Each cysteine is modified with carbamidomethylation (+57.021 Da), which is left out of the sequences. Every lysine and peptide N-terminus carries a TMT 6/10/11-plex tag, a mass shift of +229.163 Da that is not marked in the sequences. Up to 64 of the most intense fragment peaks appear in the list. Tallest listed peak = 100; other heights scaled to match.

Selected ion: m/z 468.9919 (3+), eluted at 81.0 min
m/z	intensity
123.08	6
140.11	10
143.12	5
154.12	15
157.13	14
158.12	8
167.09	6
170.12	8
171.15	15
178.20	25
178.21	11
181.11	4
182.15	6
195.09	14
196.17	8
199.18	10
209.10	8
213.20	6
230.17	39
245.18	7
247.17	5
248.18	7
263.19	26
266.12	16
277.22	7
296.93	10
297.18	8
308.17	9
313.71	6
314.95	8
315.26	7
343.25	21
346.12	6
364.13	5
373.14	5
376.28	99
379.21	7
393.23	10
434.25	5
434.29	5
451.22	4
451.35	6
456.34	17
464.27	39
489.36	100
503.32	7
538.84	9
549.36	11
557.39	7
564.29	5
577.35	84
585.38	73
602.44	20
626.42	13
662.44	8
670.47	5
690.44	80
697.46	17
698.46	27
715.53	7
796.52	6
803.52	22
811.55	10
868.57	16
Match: YAILLLLK - about even, 50%; or YALLLLLK - about even, 50%
The I/L forms fit the peaks equally well.
Fragment annotation under the best match: tag ion 230.17; y(2)^2 245.18; y(1) 376.28; b(1) 393.23; b(2) 464.27; y(2) 489.36; a(3) 549.36; b(3) 577.35; y(3) 602.44; a(4) 662.44; b(4) 690.44; y(4) 715.53; b(5) 803.52

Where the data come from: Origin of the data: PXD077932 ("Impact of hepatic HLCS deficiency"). Sample organism: Mus musculus. Digestion: trypsin. Acquired on Orbitrap Fusion Lumos with HCD.